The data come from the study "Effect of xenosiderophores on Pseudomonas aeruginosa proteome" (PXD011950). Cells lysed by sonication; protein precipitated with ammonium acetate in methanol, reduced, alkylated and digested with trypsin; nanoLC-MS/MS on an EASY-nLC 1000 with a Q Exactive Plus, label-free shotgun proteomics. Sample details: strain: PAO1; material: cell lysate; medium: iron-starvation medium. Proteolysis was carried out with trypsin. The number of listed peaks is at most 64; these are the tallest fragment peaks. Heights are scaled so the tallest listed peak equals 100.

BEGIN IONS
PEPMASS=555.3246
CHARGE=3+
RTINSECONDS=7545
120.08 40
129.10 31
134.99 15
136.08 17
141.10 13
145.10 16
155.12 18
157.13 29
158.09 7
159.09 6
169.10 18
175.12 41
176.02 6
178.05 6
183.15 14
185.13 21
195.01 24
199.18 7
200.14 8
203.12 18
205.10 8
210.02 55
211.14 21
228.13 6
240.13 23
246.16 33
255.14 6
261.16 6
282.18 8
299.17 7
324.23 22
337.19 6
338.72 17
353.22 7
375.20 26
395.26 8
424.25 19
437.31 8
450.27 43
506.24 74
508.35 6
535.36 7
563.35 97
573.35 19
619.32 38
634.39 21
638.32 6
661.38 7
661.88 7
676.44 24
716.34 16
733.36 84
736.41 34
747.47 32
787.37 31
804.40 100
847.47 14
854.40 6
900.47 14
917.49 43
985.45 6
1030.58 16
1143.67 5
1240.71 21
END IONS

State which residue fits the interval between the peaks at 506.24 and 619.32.
Gap 113.08: leucine or isoleucine (L/I), residue mass 113.08.

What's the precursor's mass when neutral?
Neutral mass: 1662.952 Da; formula: (m/z − 1.00728) × 3.

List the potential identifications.
#1 LAPAAPLLLANLMEAR	0.99

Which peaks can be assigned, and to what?
y1 175.12
y2 246.16
y3 375.20
y4 506.24
y5 619.32
y6 733.36
y7 804.40
y8 917.49
y11 1240.71
b2 185.13
b3 282.18
b4 353.22
b5 424.25
b7 634.39
b8 747.47
y1-NH3 158.09
y6-NH3 716.34
y7-NH3 787.37
a2 157.13
AP-CO internal 141.10
AP internal 169.10
PL-CO internal 183.15
NL-CO internal 200.14
PL internal 211.14
NL internal 228.13
APA internal 240.13
LAN internal 299.17
PLL internal 324.23
PAAP internal 337.19
APLL internal 395.26
PLLL internal 437.31
PAAPL internal 450.27
PLLLA internal 508.35
PAAPLL internal 563.35

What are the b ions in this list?
b2, b3, b4, b5, b7 and b8.